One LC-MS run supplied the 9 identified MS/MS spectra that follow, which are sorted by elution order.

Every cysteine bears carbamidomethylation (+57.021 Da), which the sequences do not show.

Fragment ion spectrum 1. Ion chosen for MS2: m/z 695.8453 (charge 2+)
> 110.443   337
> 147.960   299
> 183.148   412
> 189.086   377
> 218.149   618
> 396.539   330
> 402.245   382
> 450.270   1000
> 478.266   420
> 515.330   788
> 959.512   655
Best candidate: TSDQSEEVINLR, 90%
Formula: C56H95N17O24; Protein match: GB1/RHD3-type G domain-containing protein (LOC112278363, A0A7I4D3V2)
Fragment matches: 402.245 y3 | 515.330 y4 | 959.512 y8 | 189.086 b2

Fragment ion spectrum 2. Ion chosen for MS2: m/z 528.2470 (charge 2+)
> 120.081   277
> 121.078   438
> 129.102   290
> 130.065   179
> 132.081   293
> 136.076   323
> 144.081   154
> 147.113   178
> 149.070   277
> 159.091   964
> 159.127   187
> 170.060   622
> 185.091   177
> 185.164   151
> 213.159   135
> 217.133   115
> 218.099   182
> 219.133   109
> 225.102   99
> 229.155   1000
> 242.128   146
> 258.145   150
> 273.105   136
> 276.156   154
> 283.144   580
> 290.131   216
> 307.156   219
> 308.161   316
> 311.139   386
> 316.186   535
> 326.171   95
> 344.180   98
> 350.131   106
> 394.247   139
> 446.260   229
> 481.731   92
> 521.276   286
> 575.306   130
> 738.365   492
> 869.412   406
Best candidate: WMYEGIEK, 99%
Formula: C49H70N10O14S
Fragment matches: 147.113 y1 | 276.156 y2 | 446.260 y4 | 575.306 y5 | 738.365 y6 | 869.412 y7 | 129.102 y1-H2O | 258.145 y2-H2O | 290.131 a2 | 136.076 imm. Y | 159.091 imm. W

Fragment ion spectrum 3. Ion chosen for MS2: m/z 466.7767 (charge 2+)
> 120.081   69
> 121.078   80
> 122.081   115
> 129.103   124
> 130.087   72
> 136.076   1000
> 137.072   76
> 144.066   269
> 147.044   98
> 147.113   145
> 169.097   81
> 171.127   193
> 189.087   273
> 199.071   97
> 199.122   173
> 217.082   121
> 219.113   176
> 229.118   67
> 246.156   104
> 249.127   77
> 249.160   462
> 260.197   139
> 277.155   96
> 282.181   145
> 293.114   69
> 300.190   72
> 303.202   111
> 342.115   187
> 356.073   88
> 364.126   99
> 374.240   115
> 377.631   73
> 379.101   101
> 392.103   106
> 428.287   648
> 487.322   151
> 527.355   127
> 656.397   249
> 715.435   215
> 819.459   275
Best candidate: IYEVPALK, 99%
Formula: C45H73N9O12
Fragment matches: 147.113 y1 | 260.197 y2 | 428.287 y4 | 527.355 y5 | 656.397 y6 | 819.459 y7 | 277.155 b2 | 129.103 y1-H2O | 130.087 y1-NH3 | 249.160 a2 | 169.097 PA internal | 229.118 EV internal | 282.181 PAL internal | 293.114 YE internal | 136.076 imm. Y

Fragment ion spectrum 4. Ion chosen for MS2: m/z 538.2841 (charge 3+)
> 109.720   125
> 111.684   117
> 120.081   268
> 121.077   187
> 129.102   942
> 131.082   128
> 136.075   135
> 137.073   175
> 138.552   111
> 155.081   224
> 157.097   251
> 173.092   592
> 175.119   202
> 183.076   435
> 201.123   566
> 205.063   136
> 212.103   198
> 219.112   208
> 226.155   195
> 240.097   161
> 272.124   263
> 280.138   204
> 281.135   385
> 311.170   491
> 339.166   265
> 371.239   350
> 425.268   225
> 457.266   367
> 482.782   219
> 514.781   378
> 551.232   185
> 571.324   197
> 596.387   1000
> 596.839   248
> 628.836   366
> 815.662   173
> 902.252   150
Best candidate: EAGVDIDGM[Oxidation]IPKPVR, 99%
Formula: C69H117N19O23S
Fragment matches: 175.119 y1 | 371.239 y3 | 596.387 y5 | 457.266 y8(2+) | 514.781 y9(2+) | 571.324 y10(2+) | 628.836 y11(2+) | 425.268 y8-CH4SO(2+) | 482.782 y9-CH4SO(2+) | 596.839 y11-CH4SO(2+) | 183.076 b2-H2O | 240.097 b3-H2O | 339.166 b4-H2O | 173.092 a2 | 272.124 GVD internal

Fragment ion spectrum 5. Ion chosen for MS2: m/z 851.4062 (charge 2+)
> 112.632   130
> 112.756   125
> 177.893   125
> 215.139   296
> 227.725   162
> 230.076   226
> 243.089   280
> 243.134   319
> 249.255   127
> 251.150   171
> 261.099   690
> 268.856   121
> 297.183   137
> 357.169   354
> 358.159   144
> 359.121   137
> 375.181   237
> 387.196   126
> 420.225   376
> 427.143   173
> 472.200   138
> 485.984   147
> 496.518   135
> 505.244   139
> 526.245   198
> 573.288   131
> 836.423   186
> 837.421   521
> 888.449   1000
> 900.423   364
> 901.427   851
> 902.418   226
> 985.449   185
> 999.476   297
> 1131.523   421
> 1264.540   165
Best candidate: IEDNVDQPEEICIK, 90%
Formula: C71H116N18O28S; Protein match: NAD(P)H-quinone oxidoreductase subunit J, chloroplastic (ndhJ, Q6YXQ8)
Fragment matches: 420.225 y3 | 888.449 y7 | 1131.523 y9 | 243.134 b2 | 358.159 b3 | 472.200 b4 | 999.476 y8-NH3 | 215.139 a2

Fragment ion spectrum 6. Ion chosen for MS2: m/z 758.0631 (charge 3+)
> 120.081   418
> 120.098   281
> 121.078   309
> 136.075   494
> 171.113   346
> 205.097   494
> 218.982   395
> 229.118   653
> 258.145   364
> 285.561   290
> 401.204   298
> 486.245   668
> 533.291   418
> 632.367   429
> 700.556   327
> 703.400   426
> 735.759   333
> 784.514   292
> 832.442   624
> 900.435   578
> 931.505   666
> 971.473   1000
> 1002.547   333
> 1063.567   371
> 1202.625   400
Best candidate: KAETEAAAGAAVEAAVEAVTGVEK, 90%
Formula: C96H162N26O37; Protein match: Nop domain-containing protein (LOC112288739, A0A2K1JUQ8)
Fragment matches: 533.291 y5 | 632.367 y6 | 703.400 y7 | 832.442 y8 | 931.505 y9 | 1002.547 y10 | 1202.625 y12 | 900.435 b10 | 971.473 b11 | 486.245 b11(2+) | 258.145 y2-H2O | 171.113 AV internal | 229.118 VE internal | 401.204 EAVT internal

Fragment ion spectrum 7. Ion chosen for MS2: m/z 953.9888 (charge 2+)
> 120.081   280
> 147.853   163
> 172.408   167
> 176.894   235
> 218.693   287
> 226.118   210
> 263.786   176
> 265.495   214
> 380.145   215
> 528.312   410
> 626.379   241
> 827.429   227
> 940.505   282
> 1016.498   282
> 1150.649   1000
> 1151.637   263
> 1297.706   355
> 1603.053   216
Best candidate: YSEMVFPILSPDPAVNK, 90%
Formula: C88H135N19O26S; Protein match: Cytochrome f (petA, Q6YXL3)
Fragment matches: 528.312 y5 | 827.429 y8 | 940.505 y9 | 1150.649 y11 | 1297.706 y12 | 380.145 b3 | 120.081 imm. F

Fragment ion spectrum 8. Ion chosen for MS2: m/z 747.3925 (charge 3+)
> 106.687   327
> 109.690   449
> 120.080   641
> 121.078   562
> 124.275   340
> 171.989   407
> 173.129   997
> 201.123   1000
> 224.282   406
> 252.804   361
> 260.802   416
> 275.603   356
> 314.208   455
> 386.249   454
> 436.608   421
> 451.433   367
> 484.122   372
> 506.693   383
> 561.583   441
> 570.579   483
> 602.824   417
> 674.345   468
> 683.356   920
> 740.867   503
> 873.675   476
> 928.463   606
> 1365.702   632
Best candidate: SIIAFVEDPDGYKFELIQR, 90%
Formula: C104H158N24O31; Protein match: Lactoylglutathione lyase (LOC112282214, A0A2K1KI99)
Fragment matches: 1365.702 y11 | 683.356 y11(2+) | 740.867 y12(2+) | 928.463 y15(2+) | 201.123 b2 | 314.208 b3 | 674.345 y11-H2O(2+) | 173.129 a2 | 120.080 imm. F

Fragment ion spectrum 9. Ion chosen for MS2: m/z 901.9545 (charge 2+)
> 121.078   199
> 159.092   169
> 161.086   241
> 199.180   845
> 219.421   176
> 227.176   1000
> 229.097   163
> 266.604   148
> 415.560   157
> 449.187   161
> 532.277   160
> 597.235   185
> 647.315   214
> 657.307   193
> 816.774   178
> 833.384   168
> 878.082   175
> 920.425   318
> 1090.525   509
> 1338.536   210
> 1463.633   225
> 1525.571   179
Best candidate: ILIDEEGLSWDQAWK, 90%
Formula: C83H123N19O26; Protein match: Alpha-1,4 glucan phosphorylase (LOC112283656, A0A2K1KH00)
Fragment matches: 647.315 y5 | 833.384 y6 | 920.425 y7 | 1090.525 y9 | 1463.633 y12 | 227.176 b2 | 199.180 a2 | 159.092 imm. W

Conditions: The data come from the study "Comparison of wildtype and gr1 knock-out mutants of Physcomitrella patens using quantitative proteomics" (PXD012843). Organism of origin: Physcomitrium patens. 15N metabolic labelling of protonema, mill homogenisation, SDS extraction, FASP tryptic digestion; nanoLC C18 50 cm gradient on Q Exactive Plus, positive mode, top-12 HCD data-dependent acquisition. Conditions of this sample: material: protonema; treatment: low light; mixed genotypes: wild type background (plastid roGFP2 sensor line) and gr1 knockout. Protein cleavage by trypsin. The technique used to fragment the peptides was HCD.